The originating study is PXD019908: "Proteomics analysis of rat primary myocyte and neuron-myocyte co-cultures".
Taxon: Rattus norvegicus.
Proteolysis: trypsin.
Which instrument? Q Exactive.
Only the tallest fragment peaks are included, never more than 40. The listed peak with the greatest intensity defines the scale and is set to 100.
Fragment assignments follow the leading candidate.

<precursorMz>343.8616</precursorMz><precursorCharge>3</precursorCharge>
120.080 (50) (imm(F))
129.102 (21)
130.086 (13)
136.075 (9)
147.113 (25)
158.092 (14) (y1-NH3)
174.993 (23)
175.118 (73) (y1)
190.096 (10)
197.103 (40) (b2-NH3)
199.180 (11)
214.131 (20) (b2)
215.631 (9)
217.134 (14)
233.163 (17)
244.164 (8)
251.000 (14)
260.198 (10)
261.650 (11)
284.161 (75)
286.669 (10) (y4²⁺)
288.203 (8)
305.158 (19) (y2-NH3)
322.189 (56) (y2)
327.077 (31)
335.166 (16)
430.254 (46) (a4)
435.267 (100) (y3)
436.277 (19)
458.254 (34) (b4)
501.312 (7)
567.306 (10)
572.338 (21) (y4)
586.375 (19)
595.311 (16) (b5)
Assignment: GRPFHLFR (firm, 99%)
Mass error: -3.7 ppm
Matched intensity: 57%
Bonds covered: 5 of 7
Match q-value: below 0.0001
Organism: Rattus norvegicus
Measured neutral mass: 1028.563 Da
Residues whose order the peaks leave open: G1-R2, P3-F4